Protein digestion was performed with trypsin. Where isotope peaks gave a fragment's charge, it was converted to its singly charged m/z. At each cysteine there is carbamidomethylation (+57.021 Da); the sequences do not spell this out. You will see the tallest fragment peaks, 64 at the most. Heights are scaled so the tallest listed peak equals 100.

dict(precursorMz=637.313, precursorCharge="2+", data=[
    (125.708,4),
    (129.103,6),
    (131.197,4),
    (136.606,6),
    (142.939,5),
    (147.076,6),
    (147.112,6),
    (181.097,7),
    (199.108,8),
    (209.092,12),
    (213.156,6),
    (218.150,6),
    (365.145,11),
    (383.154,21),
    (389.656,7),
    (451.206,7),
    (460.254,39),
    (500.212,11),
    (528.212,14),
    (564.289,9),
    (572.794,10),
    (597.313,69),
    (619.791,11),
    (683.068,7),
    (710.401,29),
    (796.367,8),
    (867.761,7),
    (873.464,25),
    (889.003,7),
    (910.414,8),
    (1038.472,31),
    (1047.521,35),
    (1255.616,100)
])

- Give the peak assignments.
  147.112 [y1], 218.150 [y2], 460.254 [y4], 597.313 [y5], 710.401 [y6], 873.464 [y7], 1047.521 [y9], 572.794 [y10++], 129.103 [y1-H2O], 209.092 [b2-H2O], 383.154 [b4-H2O], 796.367 [b7-H2O], 910.414 [b8-H2O], 1038.472 [b9-H2O], 199.108 [a2], 451.206 [HNQA internal]

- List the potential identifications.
  EPSSYIHNQAK
Match confidence: 99%
Competing matches: none in contention